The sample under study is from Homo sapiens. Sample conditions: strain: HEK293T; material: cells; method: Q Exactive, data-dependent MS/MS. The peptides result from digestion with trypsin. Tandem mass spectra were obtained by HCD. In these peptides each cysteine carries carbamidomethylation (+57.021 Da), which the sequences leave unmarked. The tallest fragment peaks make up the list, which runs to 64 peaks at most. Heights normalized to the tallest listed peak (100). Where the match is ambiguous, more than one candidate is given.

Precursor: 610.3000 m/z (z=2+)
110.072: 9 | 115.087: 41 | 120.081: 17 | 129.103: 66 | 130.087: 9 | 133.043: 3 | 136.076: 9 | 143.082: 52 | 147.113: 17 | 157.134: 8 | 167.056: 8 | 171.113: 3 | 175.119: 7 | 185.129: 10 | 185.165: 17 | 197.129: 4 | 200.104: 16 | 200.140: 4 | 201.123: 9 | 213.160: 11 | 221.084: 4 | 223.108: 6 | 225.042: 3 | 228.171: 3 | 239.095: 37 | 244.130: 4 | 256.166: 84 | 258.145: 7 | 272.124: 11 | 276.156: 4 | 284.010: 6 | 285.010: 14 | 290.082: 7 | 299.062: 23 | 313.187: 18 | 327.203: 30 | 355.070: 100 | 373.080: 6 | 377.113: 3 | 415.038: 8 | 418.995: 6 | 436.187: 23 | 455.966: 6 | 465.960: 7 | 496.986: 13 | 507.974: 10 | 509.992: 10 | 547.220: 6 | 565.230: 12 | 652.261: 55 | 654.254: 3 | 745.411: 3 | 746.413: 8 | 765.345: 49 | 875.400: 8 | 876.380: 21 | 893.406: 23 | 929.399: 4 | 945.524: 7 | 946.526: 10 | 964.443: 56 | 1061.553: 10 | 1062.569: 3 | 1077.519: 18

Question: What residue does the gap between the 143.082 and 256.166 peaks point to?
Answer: Between the peaks lies a gap of 113.084, matching leucine or isoleucine (L/I), for which the residue mass is 113.084.

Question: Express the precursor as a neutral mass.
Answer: The calculation (m/z − 1.00728) × 2 returns 1218.585 Da.

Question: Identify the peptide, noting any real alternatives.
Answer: [Carbamyl]-VIAQLSECEK
Posterior probability: 90%

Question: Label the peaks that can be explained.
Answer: 115.087 a1, 129.103 y1-H2O, 130.087 y1-NH3, 133.043 C(cam) immonium, 143.082 b1, 147.113 y1, 157.134 int IA-CO, 185.129 int IA, 200.104 int AQ, 201.123 int LS, 228.171 a2, 256.166 b2, 258.145 y2-H2O, 276.156 y2, 290.082 int EC, 313.187 int IAQ, 327.203 b3, 377.113 int SEC, 436.187 y3, 547.220 y4-H2O, 565.230 y4, 652.261 y5, 765.345 y6, 875.400 y7-H2O, 876.380 y7-NH3, 893.406 y7, 964.443 y8, 1077.519 y9

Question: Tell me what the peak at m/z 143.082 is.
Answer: The signal at m/z 143.082 corresponds to b1, namely the first residue (V), charge 1+.

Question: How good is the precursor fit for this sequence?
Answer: Theoretical m/z = 610.3030, thus error = -4.9 ppm.

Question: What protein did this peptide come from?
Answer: DNA repair protein RAD50 (RAD50, Q92878), residues 983 to 992.

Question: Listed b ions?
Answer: b1, b2 and b3.